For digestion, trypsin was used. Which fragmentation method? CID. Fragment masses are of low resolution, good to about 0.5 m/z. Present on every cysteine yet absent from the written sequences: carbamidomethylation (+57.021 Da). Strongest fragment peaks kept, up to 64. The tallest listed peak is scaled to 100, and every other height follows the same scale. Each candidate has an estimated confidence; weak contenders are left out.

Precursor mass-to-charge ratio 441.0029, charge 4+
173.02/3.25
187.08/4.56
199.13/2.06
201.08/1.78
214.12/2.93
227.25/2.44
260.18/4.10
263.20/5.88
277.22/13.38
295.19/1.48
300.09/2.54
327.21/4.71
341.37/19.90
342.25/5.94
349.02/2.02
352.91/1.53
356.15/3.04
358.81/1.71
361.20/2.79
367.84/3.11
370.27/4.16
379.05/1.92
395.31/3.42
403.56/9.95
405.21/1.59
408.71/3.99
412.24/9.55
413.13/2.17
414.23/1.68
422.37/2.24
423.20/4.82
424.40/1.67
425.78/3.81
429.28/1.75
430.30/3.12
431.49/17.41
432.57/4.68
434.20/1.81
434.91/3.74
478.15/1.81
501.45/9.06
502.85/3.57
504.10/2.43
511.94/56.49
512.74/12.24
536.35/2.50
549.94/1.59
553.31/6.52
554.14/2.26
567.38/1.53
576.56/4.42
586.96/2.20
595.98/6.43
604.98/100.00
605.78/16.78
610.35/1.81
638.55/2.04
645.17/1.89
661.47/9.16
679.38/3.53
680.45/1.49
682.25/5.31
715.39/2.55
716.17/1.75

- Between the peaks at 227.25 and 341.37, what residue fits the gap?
  A difference of 114.12 is observed; it matches asparagine (N), residue mass 114.04.

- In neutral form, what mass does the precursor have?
  1759.982 Da; that is (m/z − 1.00728) times 4.

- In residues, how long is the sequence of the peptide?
  It has 16 residues.

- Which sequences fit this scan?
  IINVIGEPIDHKGDIK
Posterior probability: 99%

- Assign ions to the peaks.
  604.98	y11^2
511.94	y9^2
341.37	b3
277.22	b5^2
403.56	y11^3
412.24	a4
661.47	y12^2
501.45	b14^3
553.31	b5
576.56	y10^2
260.18	y2
227.25	b2
554.14	b5 iso1
422.37	b4-H2O

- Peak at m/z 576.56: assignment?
  The signal at m/z 576.56 corresponds to y10^2, namely the last 10 residues (EPIDHKGDIK), charge 2+.